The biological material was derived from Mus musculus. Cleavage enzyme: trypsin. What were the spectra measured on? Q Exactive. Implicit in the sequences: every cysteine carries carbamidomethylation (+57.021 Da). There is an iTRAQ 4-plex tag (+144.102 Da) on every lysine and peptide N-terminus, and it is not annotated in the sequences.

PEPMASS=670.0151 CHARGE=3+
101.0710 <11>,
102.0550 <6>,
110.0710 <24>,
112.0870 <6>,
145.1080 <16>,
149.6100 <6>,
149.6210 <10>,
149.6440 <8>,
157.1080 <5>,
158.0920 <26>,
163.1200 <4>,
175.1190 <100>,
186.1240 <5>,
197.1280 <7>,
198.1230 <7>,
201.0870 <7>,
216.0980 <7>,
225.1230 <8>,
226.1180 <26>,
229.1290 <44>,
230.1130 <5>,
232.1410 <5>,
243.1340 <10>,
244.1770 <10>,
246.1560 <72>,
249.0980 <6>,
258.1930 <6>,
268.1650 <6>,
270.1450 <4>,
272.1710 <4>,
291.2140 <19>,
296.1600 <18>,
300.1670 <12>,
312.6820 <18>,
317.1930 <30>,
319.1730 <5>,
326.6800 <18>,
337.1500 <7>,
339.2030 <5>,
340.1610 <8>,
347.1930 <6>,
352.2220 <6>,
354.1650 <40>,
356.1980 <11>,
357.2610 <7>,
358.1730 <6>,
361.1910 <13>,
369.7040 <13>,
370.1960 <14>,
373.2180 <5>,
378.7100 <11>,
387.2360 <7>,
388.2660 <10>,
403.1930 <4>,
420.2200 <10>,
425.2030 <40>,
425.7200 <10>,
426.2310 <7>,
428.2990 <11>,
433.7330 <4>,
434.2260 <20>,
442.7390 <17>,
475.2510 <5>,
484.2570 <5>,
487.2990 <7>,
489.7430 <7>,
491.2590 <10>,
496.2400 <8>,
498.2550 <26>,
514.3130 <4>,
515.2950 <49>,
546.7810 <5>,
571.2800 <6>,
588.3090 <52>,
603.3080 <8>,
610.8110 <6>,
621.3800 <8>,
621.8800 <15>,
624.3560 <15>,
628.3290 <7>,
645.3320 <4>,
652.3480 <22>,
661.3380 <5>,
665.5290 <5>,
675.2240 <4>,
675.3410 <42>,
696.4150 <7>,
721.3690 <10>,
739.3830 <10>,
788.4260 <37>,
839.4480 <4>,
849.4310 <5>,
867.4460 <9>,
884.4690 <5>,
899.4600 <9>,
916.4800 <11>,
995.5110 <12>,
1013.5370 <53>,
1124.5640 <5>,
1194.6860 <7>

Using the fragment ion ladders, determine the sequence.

Converting the precursor at m/z 670.0151 (3+) to neutral mass gives 2007.023 Da.

y series (read from the C-terminus; start 19.018, water plus a proton):
y1 175.1190: +156.1012 = R
y2 232.1410: +57.0220 = G
y3 319.1730: +87.0320 = S
y4 420.2200: +101.0470 = T
y5 491.2590: +71.0390 = A
y6 588.3090: +97.0500 = P
y7 675.3410: +87.0320 = S
y8 788.4260: +113.0850 = L/I
y9 916.4800: +128.0540 = Q
y10 1013.5370: +97.0570 = P
MH+ exceeds the last y ion by 994.49, corresponding to residues not identified by this step

b ions read from the N-terminal end; the starting point is a proton (1.007):
b1 258.1930: +257.1857 = L/I with the terminal +144.10
b2 387.2360: +129.0430 = E
b3 515.2950: +128.0590 = Q
b4 652.3480: +137.0530 = H
b5 739.3830: +87.0350 = S
b6 867.4460: +128.0630 = Q
b7 995.5110: +128.0650 = Q

LEQHSQQPQLSPATSGR is the matched peptide, and its calculated mass is 2007.026 Da. Telling L from I takes more than these masses.

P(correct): 0.99
Annotation:
- Q immonium, 101.0710
- E immonium, 102.0550
- H immonium, 110.0710
- R-NH3 immonium, 112.0870
- intact tag, 145.1080
- y1-H2O, 157.1080
- y1-NH3, 158.0920
- y1, 175.1190
- int. QP-CO, 198.1230
- int. SQ, 216.0980
- int. QP, 226.1180
- y2, 232.1410
- b1, 258.1930
- int. PAT, 270.1450
- y3, 319.1730
- b4++, 326.6800
- int. PQL, 339.2030
- b5-H2O++, 361.1910
- b5++, 370.1960
- b2, 387.2360
- y4-NH3, 403.1930
- y4, 420.2200
- b6++, 434.2260
- a3, 487.2990
- b7-NH3++, 489.7430
- y5, 491.2590
- b7++, 498.2550
- b3, 515.2950
- b8++, 546.7810
- y6-NH3, 571.2800
- y6, 588.3090
- b9++, 610.8110
- a4, 624.3560
- b4, 652.3480
- y7, 675.3410
- b5-H2O, 721.3690
- b5, 739.3830
- y8, 788.4260
- a6, 839.4480
- b6-H2O, 849.4310
- b6, 867.4460
- y9-NH3, 899.4600
- y9, 916.4800
- b7, 995.5110
- y10, 1013.5370
- y11-NH3, 1124.5640